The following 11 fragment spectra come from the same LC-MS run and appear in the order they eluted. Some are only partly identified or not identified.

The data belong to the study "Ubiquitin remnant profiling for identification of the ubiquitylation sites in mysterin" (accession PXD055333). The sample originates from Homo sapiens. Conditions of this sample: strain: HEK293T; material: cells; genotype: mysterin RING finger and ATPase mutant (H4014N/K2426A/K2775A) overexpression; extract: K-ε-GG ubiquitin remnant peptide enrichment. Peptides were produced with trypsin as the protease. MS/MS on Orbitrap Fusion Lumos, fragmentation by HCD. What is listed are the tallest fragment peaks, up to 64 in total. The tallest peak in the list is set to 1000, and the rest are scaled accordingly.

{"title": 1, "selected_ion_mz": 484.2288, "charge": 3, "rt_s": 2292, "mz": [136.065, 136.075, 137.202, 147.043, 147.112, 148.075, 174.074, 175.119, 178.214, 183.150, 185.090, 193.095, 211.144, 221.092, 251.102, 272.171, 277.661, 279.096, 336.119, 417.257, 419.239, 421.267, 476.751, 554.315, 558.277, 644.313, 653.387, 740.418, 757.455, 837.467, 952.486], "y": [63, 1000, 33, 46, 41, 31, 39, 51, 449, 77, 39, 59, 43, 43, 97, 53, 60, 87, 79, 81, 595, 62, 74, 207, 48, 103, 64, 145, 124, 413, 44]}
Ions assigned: 136.075 (Imm-Y); 419.239 (y6(2+)); 837.467 (y6); 554.315 (y3); 740.418 (y5); 644.313 (y10(2+)); 251.102 (int(DY-28)); 279.096 (int(DY)); 417.257 (y2); 336.119 (b3); 476.751 (y7(2+)); 653.387 (y4); 277.661 (y3(2+)); 193.095 (a2); 175.119 (y1); 558.277 (y8(2+)); 221.092 (b2); 185.090 (int(PS))
Interpretation: YGDYDPSVHK[GG]R
Estimated probability: 99%
Molecular formula: C63H91N19O21; Protein match: Merlin (NF2, P35240)

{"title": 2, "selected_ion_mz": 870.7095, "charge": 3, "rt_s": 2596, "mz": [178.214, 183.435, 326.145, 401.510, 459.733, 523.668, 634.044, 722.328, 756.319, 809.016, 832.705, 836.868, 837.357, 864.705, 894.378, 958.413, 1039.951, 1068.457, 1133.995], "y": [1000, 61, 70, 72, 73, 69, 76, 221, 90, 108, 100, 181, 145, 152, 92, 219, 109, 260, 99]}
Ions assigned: 1068.457 (y20(2+)); 722.328 (y14(2+)); 958.413 (y18(2+)); 836.868 (y16(2+)); 864.705 (precursor-18(3+)); 1039.951 (y19(2+)); 809.016 (y23(3+)); 1133.995 (y21(2+)); 894.378 (y17(2+)); 326.145 (b5-18)
Interpretation: GGAGTMGYKDNDGEEEEREGGAAGPR
Estimated probability: 90%
Molecular formula: C103H160N34O44S; Protein match: Protein LIAT1 (LIAT1, Q6ZQX7)

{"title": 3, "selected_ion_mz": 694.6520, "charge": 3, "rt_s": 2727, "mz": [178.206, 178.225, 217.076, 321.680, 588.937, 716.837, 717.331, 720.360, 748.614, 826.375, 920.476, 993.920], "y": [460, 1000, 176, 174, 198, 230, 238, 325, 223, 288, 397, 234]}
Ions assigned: 920.476 (y7); 720.360 (y5); 826.375 (y14(2+))
Interpretation: QSSQPAETDSMSLSEK[GG]SR
Estimated probability: 60%

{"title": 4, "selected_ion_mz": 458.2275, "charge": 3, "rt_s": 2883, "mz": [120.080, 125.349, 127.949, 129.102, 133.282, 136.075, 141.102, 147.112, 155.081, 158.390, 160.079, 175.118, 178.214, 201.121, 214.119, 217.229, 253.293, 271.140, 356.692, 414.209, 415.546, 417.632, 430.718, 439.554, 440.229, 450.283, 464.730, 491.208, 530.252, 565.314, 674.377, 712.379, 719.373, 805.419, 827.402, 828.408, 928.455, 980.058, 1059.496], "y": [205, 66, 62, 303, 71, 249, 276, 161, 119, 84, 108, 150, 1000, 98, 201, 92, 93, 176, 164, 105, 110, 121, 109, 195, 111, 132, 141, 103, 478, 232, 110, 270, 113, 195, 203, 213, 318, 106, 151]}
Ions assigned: 530.252 (y8(2+)); 928.455 (y7); 129.102 (y1-18); 712.379 (y5); 565.314 (y4); 828.408 (y6+i); 120.080 (Imm-F); 827.402 (y6); 356.692 (y5(2+)); 147.112 (y1); 1059.496 (y8); 464.730 (y7(2+)); 450.283 (y3); 414.209 (y6(2+))
Interpretation: AK[GG]MTDFDRFK
Estimated probability: 99%
Molecular formula: C60H93N17O18S; Protein match: Large ribosomal subunit protein eL14 (RPL14, P50914)

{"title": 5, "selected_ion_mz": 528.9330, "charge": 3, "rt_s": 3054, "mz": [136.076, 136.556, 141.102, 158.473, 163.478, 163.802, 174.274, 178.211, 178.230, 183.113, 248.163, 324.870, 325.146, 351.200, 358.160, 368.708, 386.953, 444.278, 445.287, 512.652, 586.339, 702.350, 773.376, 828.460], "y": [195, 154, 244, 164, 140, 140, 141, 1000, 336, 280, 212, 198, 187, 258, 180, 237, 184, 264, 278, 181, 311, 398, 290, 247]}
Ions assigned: 702.350 (y6); 773.376 (y7); 351.200 (y3); 136.076 (Imm-Y)
Interpretation: K[GG]HLTSMATSYFGK
Estimated probability: 90%
Molecular formula: C70H109N19O21S

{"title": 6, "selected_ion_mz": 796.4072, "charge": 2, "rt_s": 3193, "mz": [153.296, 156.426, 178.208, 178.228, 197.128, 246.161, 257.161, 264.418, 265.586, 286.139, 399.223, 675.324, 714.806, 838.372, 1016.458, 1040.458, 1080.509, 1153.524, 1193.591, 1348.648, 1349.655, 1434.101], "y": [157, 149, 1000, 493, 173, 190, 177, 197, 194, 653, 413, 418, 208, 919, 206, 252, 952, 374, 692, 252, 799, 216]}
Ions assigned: 1080.509 (y8); 838.372 (y7); 1193.591 (y9); 286.139 (b3); 399.223 (b4)
Interpretation: ADVILK[GG]YNADEAR
Estimated probability: 90%
Molecular formula: C68H110N20O24

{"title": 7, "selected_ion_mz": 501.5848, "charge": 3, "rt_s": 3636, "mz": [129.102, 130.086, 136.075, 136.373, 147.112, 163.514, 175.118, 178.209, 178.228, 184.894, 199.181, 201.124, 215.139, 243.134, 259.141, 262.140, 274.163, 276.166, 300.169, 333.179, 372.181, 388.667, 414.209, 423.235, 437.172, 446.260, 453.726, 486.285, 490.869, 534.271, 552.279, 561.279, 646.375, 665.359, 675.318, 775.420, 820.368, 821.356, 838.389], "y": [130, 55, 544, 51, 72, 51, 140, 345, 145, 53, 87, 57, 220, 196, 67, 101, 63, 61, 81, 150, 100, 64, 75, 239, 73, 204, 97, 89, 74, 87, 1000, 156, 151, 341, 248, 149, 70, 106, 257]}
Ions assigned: 552.279 (y4); 136.075 (Imm-Y); 665.359 (y5); 838.389 (b6); 675.318 (b5); 423.235 (y3); 215.139 (int(IE-28)); 243.134 (int(IE)); 561.279 (b4); 333.179 (y5(2+)); 175.118 (y1); 821.356 (b6-17); 534.271 (y4-18); 300.169 (b2); 414.209 (b3); 820.368 (b6-18); 259.141 (y2-17); 276.166 (y2)
Interpretation: K[GG]GNFNYIEFTR
Estimated probability: 99%
Molecular formula: C68H99N19O20

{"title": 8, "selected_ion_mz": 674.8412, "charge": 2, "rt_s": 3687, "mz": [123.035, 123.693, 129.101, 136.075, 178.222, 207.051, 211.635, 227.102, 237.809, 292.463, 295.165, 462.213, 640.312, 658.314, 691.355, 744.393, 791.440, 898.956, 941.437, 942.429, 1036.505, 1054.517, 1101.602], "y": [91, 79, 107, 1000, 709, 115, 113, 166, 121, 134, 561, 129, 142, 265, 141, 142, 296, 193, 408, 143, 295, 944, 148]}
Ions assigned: 136.075 (Imm-Y); 1054.517 (b9); 295.165 (y2); 941.437 (b8); 1036.505 (b9-18); 658.314 (b5); 227.102 (int(PE)); 640.312 (b5-18); 691.355 (y6); 462.213 (b8-18(2+))
Interpretation: K[GG]QEGTPEGLYL
Estimated probability: 90%
Molecular formula: C59H93N15O21; Protein match: 26S proteasome regulatory subunit 4 (PSMC1, P62191)

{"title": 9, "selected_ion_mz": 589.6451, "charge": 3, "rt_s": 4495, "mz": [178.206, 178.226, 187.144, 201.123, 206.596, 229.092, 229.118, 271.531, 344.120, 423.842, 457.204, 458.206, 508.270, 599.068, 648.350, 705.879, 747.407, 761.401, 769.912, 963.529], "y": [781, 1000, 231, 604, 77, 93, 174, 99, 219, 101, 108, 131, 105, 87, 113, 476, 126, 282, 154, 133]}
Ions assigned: 201.123 (a2); 705.879 (y11(2+)); 761.401 (y12-17(2+)); 229.118 (b2); 769.912 (y12(2+)); 648.350 (y4)
Interpretation: DLQANVEHLVQK[GG]MK
Estimated probability: 85%
Molecular formula: C75H127N23O24S; Protein match: ATP-dependent 6-phosphofructokinase, muscle type (PFKM, P08237)

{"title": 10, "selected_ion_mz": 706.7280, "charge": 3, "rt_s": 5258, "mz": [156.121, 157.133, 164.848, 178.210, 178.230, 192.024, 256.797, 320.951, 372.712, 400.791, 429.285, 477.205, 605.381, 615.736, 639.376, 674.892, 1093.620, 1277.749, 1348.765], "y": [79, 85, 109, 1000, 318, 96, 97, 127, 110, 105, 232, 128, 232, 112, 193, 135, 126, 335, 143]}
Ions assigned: 1277.749 (y10); 605.381 (y5); 639.376 (y10(2+)); 1348.765 (y11); 674.892 (y11(2+)); 157.133 (a2)
Interpretation: LAETQNIAPSFVK[GG]GFLLR
Estimated probability: 60%

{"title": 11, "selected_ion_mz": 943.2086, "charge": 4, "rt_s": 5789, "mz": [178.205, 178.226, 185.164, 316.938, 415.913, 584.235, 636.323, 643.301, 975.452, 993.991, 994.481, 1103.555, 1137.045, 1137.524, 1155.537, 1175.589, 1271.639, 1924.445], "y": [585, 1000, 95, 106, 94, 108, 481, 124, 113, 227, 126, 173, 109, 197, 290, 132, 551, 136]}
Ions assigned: 1271.639 (y11); 636.323 (y11(2+)); 1155.537 (b10); 1137.524 (b10-18); 1103.555 (y9)
Interpretation: [Acetyl]-SAIQNLHSFDPFADASK[GG]GDDLLPAGTEDYIHIR
Estimated probability: 60%